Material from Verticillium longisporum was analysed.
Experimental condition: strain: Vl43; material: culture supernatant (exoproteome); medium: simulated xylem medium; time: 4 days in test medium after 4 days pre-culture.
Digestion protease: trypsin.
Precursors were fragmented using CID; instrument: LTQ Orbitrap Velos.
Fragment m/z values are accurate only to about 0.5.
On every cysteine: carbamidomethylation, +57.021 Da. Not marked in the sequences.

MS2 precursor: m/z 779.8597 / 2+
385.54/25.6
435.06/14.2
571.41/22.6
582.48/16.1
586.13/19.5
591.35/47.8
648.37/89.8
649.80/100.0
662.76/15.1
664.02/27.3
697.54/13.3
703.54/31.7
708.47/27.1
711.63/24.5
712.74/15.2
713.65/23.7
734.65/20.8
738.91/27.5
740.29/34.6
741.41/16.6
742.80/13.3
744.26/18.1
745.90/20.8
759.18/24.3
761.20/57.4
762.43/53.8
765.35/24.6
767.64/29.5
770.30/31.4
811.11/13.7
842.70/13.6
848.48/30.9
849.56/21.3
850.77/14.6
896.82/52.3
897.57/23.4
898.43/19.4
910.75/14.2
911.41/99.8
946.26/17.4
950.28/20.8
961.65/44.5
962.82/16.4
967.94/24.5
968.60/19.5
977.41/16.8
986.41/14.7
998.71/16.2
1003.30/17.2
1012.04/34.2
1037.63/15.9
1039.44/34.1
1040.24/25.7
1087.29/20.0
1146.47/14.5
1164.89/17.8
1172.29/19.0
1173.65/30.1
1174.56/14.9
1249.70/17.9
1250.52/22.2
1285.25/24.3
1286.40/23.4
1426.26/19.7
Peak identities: y5 at 591.35; y6 +G at 648.37; y7 +L at 761.20; y8 +S at 848.48; y9 +E at 977.41; b5 at 582.48; b6 +E at 711.63; b8 +SL at 911.41; b9 +G at 968.60; y8 iso1 at 849.56
Best candidate: YALSFESLGPVDM[+15.9949]N 98%
Modified residues: oxidation on M13; Chemical formula: C69H103N15O24S; Theoretical neutral mass: 1557.7021 Da; Precursor error: +1.8 ppm; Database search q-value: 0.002; Cleavage: one end was not made by the enzyme; Order not fixed by the main ion series: Y1-F5, P10-N14